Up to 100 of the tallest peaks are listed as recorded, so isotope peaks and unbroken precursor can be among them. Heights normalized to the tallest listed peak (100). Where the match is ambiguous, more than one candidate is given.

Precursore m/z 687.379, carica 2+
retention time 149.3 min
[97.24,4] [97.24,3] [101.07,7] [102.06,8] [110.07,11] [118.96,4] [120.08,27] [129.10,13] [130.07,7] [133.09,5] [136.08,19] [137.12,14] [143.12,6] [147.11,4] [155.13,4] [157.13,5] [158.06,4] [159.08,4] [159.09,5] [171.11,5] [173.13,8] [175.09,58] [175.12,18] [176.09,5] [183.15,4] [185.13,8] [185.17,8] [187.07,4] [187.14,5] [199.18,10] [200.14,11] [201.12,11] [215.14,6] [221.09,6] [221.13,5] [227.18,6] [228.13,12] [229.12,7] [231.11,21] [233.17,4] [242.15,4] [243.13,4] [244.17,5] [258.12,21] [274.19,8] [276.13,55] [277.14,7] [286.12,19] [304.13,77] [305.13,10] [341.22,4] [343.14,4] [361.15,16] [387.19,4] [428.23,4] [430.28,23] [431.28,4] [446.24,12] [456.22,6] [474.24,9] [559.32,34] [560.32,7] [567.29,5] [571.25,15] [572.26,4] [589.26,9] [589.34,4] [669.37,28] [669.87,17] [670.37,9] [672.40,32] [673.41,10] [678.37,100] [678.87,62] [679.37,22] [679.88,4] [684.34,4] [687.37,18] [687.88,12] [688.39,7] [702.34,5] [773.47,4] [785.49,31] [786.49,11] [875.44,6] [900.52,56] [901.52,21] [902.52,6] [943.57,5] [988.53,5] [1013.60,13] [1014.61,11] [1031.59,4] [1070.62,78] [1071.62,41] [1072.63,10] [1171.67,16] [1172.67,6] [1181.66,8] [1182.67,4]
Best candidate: W[+15.9949]TGLDLIEGVVR - 0.90
PTMs: oxidation on W1; Chemical formula: C62H100N16O19; Monoisotopic mass: 1372.7351 Da; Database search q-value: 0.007; Protein's organism: Drosophila melanogaster; Residues the ladder does not order: G9-V10
Fragment annotation: 678.37 parent-H2O²⁺, 1070.62 y10, 304.13 b2, 678.87 parent-H2O²⁺+i, 175.09 a1, 900.52 y8, 276.13 a2, 1071.62 y10+i, 559.32 y5, 672.40 y6, 785.49 y7, 430.28 y4, 679.37 parent-H2O²⁺+2i, 901.52 y8+i, 286.12 b2-H2O, 175.12 y1, 687.37 parent²⁺, 1171.67 y11, 361.15 b3, 571.25 b5-H2O, 1013.60 y9, 687.88 parent²⁺+i, 446.24 a4, 786.49 y7+i, 1014.61 y9+i, 201.12 internal LD-CO, 305.13 b2+i, 1072.63 y10+2i, 673.41 y6+i, 199.18 internal LI-CO, 474.24 b4, 589.26 b5, 274.19 y2, 102.06 imm. E, 277.14 a2+i, 560.32 y5+i, 229.12 internal LD, 143.12 internal GL-CO, 227.18 internal LI, 456.22 b4-H2O, 215.14 internal IE-CO, 902.52 y8+2i, 1172.67 y11+i, 171.11 internal GL, 702.34 b6, 176.09 a1+i, 159.09 imm. W, 431.28 y4+i, 387.19 internal TGLD, 343.14 b3-H2O, 187.07 internal EG, 684.34 b6-H2O, 243.13 internal IE, 572.26 b5-H2O+i, 679.88 parent-H2O²⁺+3i, 159.08 internal TG

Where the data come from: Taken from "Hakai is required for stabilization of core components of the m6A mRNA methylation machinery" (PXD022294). Organism: Drosophila melanogaster. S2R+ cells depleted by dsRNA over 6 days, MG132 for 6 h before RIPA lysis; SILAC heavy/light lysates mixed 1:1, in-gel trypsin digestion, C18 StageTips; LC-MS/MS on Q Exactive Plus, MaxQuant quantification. Sample conditions: strain: S2R+; material: cells; silac mix: Hakai knockdown (heavy) vs lacZ control knockdown (light), forward. Proteins were digested with trypsin. Mass spectrometer Q Exactive Plus, fragmentation HCD.